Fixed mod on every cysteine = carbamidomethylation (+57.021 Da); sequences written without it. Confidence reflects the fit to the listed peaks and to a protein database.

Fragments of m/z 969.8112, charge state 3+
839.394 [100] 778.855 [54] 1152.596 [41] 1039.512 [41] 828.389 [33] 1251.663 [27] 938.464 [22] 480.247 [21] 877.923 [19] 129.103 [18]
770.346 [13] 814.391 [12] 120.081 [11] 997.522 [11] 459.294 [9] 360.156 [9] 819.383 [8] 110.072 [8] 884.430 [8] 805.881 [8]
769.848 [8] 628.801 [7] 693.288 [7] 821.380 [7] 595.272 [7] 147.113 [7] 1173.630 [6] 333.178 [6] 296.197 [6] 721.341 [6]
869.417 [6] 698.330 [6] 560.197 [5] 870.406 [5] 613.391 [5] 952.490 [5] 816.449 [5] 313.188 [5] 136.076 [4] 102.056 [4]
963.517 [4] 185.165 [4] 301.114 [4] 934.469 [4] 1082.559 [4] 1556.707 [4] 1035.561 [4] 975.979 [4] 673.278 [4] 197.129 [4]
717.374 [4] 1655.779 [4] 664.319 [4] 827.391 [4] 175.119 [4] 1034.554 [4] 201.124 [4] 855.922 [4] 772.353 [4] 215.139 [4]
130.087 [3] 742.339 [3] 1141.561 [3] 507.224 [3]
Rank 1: MKETAHSVLGSDANDVVITVPFDFGEK via the M+1 peak, 90%
Modified residues: none
Theoretical neutral mass: 2905.4168 Da
Residues whose order the peaks leave open: M1-H6, S7-V8, G10-S11, G25-E26
Peak labels: 839.394 is y7, 778.855 is b15++, 1152.596 is y10, 1039.512 is y9, 828.389 is b16++, 1251.663 is y11, 938.464 is y8, 480.247 is y4, 877.923 is b17++, 129.103 is y1-H2O, 770.346 is b15-NH3++, 120.081 is imm(F), 997.522 is b9, 360.156 is int. PFD, 819.383 is b16-H2O++, 110.072 is imm(H), 884.430 is b8, 769.848 is b15-H2O++, 628.801 is b12++, 693.288 is int. PFDFGE, 821.380 is y7-H2O, 595.272 is y5, 147.113 is y1, 333.178 is y3, 721.341 is b14++, 869.417 is b17-NH3++, 698.330 is b6, 102.056 is imm(E), 301.114 is int. DAN, 934.469 is b18++, 1556.707 is b15, 975.979 is b19-H2O++, 197.129 is int. VP, 1655.779 is b16, 664.319 is b13++, 201.124 is int. TV, 215.139 is int. IT, 130.087 is y1-NH3, 742.339 is y6, 1141.561 is b11, 507.224 is int. PFDF

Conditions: Material from Homo sapiens was analysed. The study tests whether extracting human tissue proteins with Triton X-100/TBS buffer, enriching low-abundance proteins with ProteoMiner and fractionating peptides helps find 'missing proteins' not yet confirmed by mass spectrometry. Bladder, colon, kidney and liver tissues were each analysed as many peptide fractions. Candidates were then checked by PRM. The sample: material: bladder tissue; method: LC-MS/MS, Q Exactive HF. Peptides were produced with trypsin as the protease. The fragmentation method was HCD.